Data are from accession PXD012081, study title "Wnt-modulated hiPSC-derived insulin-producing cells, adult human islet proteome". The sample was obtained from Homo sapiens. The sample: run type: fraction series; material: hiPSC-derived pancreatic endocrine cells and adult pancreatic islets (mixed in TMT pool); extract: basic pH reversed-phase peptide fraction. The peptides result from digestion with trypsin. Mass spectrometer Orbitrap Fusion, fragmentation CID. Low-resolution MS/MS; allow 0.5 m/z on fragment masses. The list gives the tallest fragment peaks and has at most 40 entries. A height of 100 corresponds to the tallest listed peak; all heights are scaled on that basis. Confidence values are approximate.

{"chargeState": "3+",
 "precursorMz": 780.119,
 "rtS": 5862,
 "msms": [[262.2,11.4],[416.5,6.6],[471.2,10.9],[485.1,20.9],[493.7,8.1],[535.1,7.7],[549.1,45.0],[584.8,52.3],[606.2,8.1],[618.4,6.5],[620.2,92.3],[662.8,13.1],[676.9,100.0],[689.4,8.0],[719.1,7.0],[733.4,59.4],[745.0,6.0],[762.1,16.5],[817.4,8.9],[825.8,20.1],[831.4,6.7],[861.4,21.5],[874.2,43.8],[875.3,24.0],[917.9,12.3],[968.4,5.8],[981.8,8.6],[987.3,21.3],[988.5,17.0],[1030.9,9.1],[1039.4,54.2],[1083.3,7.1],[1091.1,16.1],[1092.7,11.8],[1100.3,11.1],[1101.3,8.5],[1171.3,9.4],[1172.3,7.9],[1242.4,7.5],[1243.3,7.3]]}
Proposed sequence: [TMT6plex]-K[TMT6plex]LMHQAALLGQALQDSR
Conf.: secure, 99%
Modifications: a TMT 6/10/11-plex tag on the N-terminus and a TMT 6/10/11-plex tag on K1
Intensity explained: 83%
Bond coverage: 13 of 16
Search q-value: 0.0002
Neutral mass: 2337.335 Da
Fragment ions:
416.5  b3++
485.1  y9-H2O++ or b4++
549.1  b5++
584.8  y16+++ or b6++
618.4  y5
620.2  b7++
676.9  b8++ or y13-H2O++
689.4  y6
733.4  b9++
817.4  y7
825.8  b11++
831.4  b3
861.4  b12++
874.2  y8
875.3  y8 isotope
917.9  b13++
968.4  b4
981.8  b14++
987.3  y9
1039.4  b15++
1083.3  y10-NH3
1100.3  y10
1101.3  y10 isotope
1171.3  y11
1172.3  y11 isotope
1242.4  y12
1243.3  y12 isotope